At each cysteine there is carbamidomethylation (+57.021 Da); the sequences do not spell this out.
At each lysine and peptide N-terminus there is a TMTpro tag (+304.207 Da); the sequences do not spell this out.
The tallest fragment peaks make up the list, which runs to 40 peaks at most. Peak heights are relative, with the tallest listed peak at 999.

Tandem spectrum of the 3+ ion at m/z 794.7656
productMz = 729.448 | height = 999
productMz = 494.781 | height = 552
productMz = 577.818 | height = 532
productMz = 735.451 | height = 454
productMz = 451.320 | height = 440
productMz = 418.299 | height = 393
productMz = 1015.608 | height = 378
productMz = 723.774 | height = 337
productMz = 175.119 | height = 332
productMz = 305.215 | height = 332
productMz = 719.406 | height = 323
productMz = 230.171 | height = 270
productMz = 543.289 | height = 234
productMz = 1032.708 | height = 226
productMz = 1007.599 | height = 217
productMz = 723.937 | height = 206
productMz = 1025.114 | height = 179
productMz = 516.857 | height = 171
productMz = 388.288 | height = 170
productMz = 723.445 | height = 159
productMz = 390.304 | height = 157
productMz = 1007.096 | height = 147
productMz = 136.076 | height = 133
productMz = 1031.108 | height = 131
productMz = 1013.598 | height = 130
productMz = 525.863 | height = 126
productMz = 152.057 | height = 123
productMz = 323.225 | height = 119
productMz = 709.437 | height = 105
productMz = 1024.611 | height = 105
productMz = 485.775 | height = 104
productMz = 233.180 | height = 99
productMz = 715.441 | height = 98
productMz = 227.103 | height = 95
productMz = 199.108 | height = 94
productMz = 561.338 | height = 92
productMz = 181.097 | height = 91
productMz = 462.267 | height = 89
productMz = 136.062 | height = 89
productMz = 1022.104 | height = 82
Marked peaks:
y(1)+ 175.119
cleaved tag 305.215
a(1)+ 390.304
b(1)+ 418.299
y(4)+ 462.267
y(9)-H2O++ 485.775
y(9)++ 494.781
b(4)-H3PO4++ 516.857
y(5)+ 561.338
y(11)-H3PO4++ 577.818
b(4)-H3PO4+ 1032.708
Shortlist:
#1 LKLS[+79.9663]PS[+79.9663]PSSRVTVSR	0.75
#2 LKLS[+79.9663]PSPS[+79.9663]SRVTVSR	0.05
#3 LKLS[+79.9663]PSPSS[+79.9663]RVTVSR	0.05
The site of the modification is ambiguous.
Protein's organism: Mus musculus | Measured neutral mass: 2381.275 Da

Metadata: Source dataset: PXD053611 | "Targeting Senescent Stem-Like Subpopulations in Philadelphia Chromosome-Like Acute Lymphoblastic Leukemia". Species of origin: Mus musculus. Experimental condition: run type: fraction series; material: leukemia cells from xenograft; health: CRLF2-rearranged Ph-like B-cell acute lymphoblastic leukemia; treatment: ruxolitinib in vivo; extract: TiO2 phosphopeptide enrichment; mixed channels: ruxolitinib 0, 3, 7, 28, 56 days in two xenograft models; fraction: 7. Digest: trypsin. MS2 spectra: HCD, acquired on Q Exactive HF.